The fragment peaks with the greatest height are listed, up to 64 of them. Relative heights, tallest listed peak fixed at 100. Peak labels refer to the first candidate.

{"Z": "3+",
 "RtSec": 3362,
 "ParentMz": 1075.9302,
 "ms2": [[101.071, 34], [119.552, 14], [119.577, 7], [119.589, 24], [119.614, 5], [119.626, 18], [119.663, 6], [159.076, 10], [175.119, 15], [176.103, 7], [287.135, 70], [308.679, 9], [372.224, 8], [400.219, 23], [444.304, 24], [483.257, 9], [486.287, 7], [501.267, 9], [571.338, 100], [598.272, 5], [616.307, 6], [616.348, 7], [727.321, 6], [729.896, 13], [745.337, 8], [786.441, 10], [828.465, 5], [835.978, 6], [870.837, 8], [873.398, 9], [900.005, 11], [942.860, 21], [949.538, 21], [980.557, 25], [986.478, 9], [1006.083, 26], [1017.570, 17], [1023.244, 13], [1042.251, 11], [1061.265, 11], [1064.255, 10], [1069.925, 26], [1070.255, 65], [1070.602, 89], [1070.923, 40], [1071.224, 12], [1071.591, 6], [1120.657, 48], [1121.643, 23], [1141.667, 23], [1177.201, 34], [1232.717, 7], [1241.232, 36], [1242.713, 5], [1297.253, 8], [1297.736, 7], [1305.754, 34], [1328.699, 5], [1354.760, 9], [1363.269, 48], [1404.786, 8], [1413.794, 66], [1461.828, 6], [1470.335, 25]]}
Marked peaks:
y1 +R 175.12
y3 +LR 444.30
y5 +GD 616.35
y5^2+ 308.68
y8^2+ +LIE 486.29
y10 +GI 1141.67
y10^2+ 571.34
y13^2+ +TTD 729.90
y14^2+ +I 786.44
y15^2+ +V 835.98
y16^2+ +Q 900.01
y17^2+ +V 949.54
y18^2+ +I 1006.08
y20^2+ +TK 1120.66
y21^2+ +L 1177.20
y22^2+ +Q 1241.23
y23^2+ +E 1305.75
y24^2+ +D 1363.27
y25^2+ +T 1413.79
y26^2+ +L 1470.34
y26^3+ 980.56
y27^3+ +Q 1023.24
y28^3+ +G 1042.25
b2 +TG 159.08
b3 +Q 287.14
b4 +L 400.22
b5 +T 501.27
b7 +DE 745.34
b8 +Q 873.40
b9 +L 986.48
b12 +TKI 1328.70
y22-NH3^2+ 1232.72
y24-NH3^2+ 1354.76
y25-H2O^2+ 1404.79
y26-NH3^2+ 1461.83
b5-H2O 483.26
b7-H2O 727.32
a4 372.22
precursor-H2O^3+ 1069.93
precursor-NH3^3+ 1070.26
immonium Q 101.07
Rank 1: TGQLTDEQLTKIVQVITTDGILIEGDLRR (high, 99%)
Mods: none
Elemental formula: C139H241N39O48
Theoretical neutral mass: 3224.7616 Da
Error: +2.2 ppm
Matched intensity: 72%
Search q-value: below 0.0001
From protein: Small ribosomal subunit protein uS13 (rpsM, B2UNG5)
Neutral mass: 3224.769 Da
Residues whose order the peaks leave open: T10-K11, T17-D19, G20-I21, L22-E24, G25-D26, L27-R28

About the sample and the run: Material from Akkermansia muciniphila ATCC BAA-835 was analysed. The sample: strain: MucT (ATCC BAA-835); material: cells; medium: basal medium; treatment: vehicle control; time: 21 h. Proteins were subjected to digestion with trypsin. Spectra were recorded on Orbitrap Exploris 480 using HCD fragmentation.